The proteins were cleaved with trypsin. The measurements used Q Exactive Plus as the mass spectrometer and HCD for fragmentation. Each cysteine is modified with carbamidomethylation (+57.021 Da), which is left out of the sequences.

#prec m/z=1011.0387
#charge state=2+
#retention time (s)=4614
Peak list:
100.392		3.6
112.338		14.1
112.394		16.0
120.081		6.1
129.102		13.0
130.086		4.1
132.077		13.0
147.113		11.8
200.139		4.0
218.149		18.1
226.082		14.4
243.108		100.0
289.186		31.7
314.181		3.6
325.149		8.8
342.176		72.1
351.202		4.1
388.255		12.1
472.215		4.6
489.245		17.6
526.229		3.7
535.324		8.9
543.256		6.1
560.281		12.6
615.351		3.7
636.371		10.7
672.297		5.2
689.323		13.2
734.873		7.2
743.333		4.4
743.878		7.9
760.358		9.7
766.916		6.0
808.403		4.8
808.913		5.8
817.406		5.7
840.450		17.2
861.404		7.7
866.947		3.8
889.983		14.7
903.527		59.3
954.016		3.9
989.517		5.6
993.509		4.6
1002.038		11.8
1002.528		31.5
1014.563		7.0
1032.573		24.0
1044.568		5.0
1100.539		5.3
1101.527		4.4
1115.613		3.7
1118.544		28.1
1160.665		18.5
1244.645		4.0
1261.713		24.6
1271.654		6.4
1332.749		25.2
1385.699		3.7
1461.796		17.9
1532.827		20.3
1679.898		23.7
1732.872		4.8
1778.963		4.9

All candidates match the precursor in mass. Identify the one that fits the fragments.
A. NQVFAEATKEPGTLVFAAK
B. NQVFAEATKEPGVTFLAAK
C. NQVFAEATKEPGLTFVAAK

(C)
How many b and y ions does each candidate match? 29 for A, 27 for B and 32 for C.

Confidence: 99%
Annotation: 120.081 = immonium F; 129.102 = y1-18; 130.086 = y1-17; 147.113 = y1; 200.139 = y2-18; 218.149 = y2; 226.082 = b2-17; 243.108 = b2; 289.186 = y3; 314.181 = a3; 325.149 = b3-17; 342.176 = b3; 388.255 = y4; 472.215 = b4-17; 489.245 = b4; 535.324 = y5; 543.256 = b5-17; 560.281 = b5; 615.351 = internal PGLTFV; 636.371 = y6; 672.297 = b6-17; 689.323 = b6; 734.873 = b14-18^2+; 743.333 = b7-17; 743.878 = b14^2+; 760.358 = b7; 766.916 = y15^2+; 808.403 = b15-18^2+; 817.406 = b15^2+; 840.450 = y16^2+; 861.404 = b8; 866.947 = b16^2+; 889.983 = y17^2+; 903.527 = y9; 954.016 = y18^2+; 1002.038 = parent-18^2+; 1002.528 = parent-17^2+; 1014.563 = y10-18; 1032.573 = y10; 1100.539 = b10-18; 1101.527 = b10-17; 1118.544 = b10; 1160.665 = y11; 1261.713 = y12; 1332.749 = y13; 1385.699 = b13; 1461.796 = y14; 1532.827 = y15; 1679.898 = y16; 1732.872 = b16; 1778.963 = y17